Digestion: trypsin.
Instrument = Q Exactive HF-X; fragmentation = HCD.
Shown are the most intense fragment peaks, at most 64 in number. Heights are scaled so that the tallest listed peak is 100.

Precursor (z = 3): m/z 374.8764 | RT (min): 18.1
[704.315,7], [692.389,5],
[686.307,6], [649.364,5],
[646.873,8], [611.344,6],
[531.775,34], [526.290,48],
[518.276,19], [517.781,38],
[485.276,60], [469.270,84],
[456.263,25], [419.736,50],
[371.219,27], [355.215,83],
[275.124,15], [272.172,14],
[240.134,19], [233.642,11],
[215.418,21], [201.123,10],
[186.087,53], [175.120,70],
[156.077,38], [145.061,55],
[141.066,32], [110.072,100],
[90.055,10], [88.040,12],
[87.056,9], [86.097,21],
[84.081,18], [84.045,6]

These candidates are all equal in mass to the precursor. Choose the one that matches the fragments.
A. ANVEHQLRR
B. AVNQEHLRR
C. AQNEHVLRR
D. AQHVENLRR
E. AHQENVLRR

Final answer: A, ANVEHQLRR. Counting the matched b and y ions gives 6 for A, 3 for B, 2 for C, 2 for D and 2 for E.

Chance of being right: 99%
Annotated peaks: y(1)+ 175.120, y(5)++ 355.215, y(6)++ 419.736, y(7)++ 469.270, y(8)++ 526.290, b(2)+ 186.087, y(5)-NH3+ 692.389, y(8)-NH3++ 517.781, immonium E-H2O 84.045, immonium L/I 86.097, immonium N 87.056, immonium H 110.072